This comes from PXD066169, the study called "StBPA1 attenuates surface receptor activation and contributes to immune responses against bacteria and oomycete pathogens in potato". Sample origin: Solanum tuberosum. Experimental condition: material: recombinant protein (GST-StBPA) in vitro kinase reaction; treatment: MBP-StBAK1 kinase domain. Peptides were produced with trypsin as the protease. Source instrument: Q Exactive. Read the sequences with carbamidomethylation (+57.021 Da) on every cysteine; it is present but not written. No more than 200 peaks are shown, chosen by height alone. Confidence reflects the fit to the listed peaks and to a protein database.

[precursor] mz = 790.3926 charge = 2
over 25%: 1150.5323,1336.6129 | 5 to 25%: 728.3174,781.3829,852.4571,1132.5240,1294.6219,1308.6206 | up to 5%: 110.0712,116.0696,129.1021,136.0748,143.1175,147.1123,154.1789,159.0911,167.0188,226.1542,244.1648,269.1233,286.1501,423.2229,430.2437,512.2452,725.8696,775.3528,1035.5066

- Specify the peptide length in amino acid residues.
  A total of 13 residues.

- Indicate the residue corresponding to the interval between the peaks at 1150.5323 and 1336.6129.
  Gap: 186.0806 | Match: tryptophan (W) | Residue mass: 186.0793

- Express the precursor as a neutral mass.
  First m/z − 1.00728, then × 2: 1578.771 Da.

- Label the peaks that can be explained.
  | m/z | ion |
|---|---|
| 147.1123 | y1 |
| 244.1648 | y2 |
| 430.2437 | y3 |
| 852.4571 | y7 |
| 1294.6219 | y11 |
| 725.8696 | y12++ |
| 286.1501 | b2 |
| 512.2452 | b4 |
| 728.3174 | b6 |
| 1035.5066 | b9 |
| 1150.5323 | b10 |
| 1336.6129 | b11 |
| 129.1021 | y1-H2O |
| 226.1542 | y2-H2O |
| 269.1233 | b2-NH3 |
| 1132.5240 | b10-H2O |
| 1308.6206 | a11 |
| 781.3829 | parent-H2O++ |
| 423.2229 | int. PPLD |
| 159.0911 | immonium W |

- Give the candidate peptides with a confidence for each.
  #1 ERPESEPPLDWPK [99%]

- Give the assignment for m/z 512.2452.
  The ion b4 gives the peak at m/z 512.2452; it corresponds to the first 4 residues (ERPE), charge 1+.

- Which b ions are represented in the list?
  b2, b4, b6, b9, b10 and b11.